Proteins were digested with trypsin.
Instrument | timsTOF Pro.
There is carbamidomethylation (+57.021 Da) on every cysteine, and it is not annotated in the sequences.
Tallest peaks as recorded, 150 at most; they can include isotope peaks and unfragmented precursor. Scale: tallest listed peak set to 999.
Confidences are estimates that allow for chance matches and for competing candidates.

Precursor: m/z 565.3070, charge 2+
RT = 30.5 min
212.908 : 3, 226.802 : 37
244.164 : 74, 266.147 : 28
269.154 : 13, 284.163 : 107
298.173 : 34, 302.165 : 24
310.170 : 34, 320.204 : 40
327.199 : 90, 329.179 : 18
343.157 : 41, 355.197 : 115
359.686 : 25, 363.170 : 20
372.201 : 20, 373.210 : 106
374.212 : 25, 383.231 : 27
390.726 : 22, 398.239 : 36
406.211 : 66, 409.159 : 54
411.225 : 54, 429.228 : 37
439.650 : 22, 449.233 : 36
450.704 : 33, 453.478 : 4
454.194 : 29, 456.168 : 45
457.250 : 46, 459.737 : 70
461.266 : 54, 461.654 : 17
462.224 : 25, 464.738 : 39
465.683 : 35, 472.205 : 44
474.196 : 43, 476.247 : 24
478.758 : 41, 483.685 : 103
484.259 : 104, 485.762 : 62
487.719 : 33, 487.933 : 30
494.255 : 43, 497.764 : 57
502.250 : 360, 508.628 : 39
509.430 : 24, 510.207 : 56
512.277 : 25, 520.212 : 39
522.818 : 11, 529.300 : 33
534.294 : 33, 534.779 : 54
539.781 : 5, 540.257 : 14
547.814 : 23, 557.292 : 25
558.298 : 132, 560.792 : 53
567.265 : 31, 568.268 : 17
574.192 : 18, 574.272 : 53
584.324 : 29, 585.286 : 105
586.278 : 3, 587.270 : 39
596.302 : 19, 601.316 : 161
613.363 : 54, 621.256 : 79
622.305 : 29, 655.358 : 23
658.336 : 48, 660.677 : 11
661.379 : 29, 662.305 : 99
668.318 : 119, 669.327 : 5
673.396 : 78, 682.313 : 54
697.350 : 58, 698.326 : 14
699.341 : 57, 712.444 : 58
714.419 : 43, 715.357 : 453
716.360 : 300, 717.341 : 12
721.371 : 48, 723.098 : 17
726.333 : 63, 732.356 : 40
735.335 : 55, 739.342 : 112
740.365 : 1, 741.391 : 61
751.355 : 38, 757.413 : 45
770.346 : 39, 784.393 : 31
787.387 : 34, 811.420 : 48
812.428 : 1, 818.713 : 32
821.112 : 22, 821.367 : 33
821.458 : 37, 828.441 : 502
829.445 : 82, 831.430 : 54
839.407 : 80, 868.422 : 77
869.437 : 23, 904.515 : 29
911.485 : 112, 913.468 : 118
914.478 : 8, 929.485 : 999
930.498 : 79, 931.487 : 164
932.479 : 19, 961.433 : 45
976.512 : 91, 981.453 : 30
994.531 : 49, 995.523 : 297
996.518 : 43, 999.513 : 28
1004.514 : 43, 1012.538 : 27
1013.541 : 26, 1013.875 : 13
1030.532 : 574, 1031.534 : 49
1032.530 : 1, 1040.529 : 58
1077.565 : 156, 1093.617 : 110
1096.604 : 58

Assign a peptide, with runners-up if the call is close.
VTTLNVEEPK
Assignment confidence: confident, 99%

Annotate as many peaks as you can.
m/z 244.164: y2+
m/z 284.163: b3-H2O+
m/z 302.165: b3+
m/z 327.199: int. LNV
m/z 329.179: int. TLN
m/z 343.157: int. NVE
m/z 355.197: y3-H2O+
m/z 373.210: y3+
m/z 374.212: y3+ M+1
m/z 406.211: y7-NH3++
m/z 502.250: y4+
m/z 512.277: b5-NH3+
m/z 529.300: b5+
m/z 601.316: y5+
m/z 697.350: y6-H2O+
m/z 698.326: y6-NH3+
m/z 715.357: y6+
m/z 716.360: y6+ M+1
m/z 740.365: b7-NH3+
m/z 757.413: b7+
m/z 811.420: y7-NH3+
m/z 812.428: y7-NH3+ M+1
m/z 828.441: y7+
m/z 829.445: y7+ M+1
m/z 868.422: b8-H2O+
m/z 869.437: b8-NH3+
m/z 911.485: y8-H2O+
m/z 929.485: y8+
m/z 1012.538: y9-H2O+
m/z 1013.541: y9-H2O+ M+1
m/z 1030.532: y9+
m/z 1031.534: y9+ M+1
m/z 1032.530: y9+ M+2

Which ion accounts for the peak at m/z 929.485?
The ion observed at m/z 929.485 is y8+. It represents the last 8 residues (TLNVEEPK), charge 1+.

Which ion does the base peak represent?
Ion: y8+. m/z: 929.485. Corresponds to the last 8 residues (TLNVEEPK), charge 1+.